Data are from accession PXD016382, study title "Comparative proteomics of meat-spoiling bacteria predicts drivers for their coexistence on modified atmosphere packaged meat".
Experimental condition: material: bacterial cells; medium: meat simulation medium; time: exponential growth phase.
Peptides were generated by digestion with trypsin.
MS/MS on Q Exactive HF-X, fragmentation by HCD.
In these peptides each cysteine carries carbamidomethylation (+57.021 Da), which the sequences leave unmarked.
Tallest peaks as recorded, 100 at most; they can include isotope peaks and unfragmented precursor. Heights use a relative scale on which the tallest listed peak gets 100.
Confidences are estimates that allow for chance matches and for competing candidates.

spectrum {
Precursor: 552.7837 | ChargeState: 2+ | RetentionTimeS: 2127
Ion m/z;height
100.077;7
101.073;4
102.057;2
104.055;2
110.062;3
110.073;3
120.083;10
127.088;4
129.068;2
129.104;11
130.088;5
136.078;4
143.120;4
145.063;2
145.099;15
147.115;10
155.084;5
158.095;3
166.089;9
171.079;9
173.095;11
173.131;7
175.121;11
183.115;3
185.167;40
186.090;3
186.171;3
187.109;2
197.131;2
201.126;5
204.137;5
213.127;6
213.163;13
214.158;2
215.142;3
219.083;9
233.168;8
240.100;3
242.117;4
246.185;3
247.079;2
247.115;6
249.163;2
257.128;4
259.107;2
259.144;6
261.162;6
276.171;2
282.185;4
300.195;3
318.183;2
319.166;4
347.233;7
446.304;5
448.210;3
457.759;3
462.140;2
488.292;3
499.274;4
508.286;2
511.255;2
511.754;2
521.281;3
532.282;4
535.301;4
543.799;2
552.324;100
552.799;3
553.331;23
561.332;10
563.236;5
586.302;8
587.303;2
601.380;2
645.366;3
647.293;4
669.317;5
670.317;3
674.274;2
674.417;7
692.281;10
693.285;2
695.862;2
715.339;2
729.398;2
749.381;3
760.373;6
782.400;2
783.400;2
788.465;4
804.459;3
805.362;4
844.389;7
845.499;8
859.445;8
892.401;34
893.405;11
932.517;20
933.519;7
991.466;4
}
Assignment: LVSIEDEN[+0.9840]GK - 0.98
PTMs: deamidation on N8
Molecular formula: C46H77N11O20
Monoisotopic mass: 1103.5346 Da
Bonds covered: 9 of 9
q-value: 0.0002
Protein match: Nicotinate phosphoribosyltransferase (RAK27_09005, A0AAW9K3K9)
Protein positions: 334-343
Precursor neutral mass: 1103.553 Da
Identified fragments: 102.057: imm(E), 129.104: y1-H2O, 130.088: y1-NH3, 147.115: y1, 185.167: a2, 186.171: a2 isotope, 187.109: y2-NH3, 204.137: y2, 213.163: b2, 282.185: b3-H2O, 300.195: b3, 319.166: y3, 448.210: y4, 563.236: y5, 674.274: y6-H2O, 692.281: y6, 693.285: y6 isotope, 805.362: y7, 892.401: y8, 893.405: y8 isotope, 991.466: y9